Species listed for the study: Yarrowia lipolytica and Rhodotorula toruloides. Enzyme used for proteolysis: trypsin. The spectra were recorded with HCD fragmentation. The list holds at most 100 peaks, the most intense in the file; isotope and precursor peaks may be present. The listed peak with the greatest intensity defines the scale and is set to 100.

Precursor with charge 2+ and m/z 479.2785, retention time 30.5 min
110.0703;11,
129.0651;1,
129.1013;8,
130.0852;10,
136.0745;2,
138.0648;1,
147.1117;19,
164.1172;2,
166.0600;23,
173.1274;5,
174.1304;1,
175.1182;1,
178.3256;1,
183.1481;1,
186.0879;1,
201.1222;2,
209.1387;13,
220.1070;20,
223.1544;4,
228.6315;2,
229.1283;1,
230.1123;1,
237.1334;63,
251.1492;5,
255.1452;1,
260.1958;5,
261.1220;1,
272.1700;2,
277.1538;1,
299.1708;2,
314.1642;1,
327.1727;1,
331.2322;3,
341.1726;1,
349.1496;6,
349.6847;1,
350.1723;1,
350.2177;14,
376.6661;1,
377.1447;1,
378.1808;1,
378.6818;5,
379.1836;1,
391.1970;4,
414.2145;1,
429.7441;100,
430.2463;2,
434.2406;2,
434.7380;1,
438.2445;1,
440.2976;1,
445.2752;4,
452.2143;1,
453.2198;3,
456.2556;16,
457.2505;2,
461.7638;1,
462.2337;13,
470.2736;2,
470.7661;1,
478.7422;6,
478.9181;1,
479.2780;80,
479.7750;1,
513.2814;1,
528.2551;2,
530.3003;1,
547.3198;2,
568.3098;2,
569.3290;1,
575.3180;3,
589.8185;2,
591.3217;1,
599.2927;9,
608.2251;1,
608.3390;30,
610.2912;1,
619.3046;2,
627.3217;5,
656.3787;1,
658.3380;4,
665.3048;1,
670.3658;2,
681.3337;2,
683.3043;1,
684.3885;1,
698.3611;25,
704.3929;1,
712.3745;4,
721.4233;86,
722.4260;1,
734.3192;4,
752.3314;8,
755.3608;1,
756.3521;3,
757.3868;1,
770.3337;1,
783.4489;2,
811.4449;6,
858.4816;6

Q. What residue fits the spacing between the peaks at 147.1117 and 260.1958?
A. Measured gap 113.0841 versus residue mass 113.0841: a match to leucine or isoleucine (L/I).

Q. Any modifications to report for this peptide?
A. No, there is none to report.

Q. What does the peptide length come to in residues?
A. 8 residues.

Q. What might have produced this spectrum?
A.
* VHIYNAIK (near certain)

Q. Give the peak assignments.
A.
  147.11 y1
  260.20 y2
  331.23 y3
  445.28 y4
  608.34 y5
  721.42 y6
  858.48 y7
  429.74 y7^2
  237.13 b2
  350.22 b3
  513.28 b4
  627.32 b5
  314.16 b5^2
  698.36 b6
  349.68 b6^2
  811.44 b7
  129.10 y1-18
  130.09 y1-17
  704.39 y6-17
  610.29 b5-17
  681.33 b6-17
  341.17 b6-17^2
  209.14 a2
  670.37 a6
  783.45 a7
  470.27 prec-18^2
  470.77 prec-17^2
  479.28 prec^2
  186.09 int(NA)
  223.15 int(HI-28)
  251.15 int(HI)
  277.15 int(IY)
  299.17 int(NAI)
  349.15 int(YNA)
  391.20 int(IYN)
  414.21 int(HIY)
  462.23 int(IYNA)
  528.26 int(HIYN)
  110.07 imm(H)
  136.07 imm(Y)
  430.25 y7^2+i
  479.78 prec^2+i
  722.43 y6+i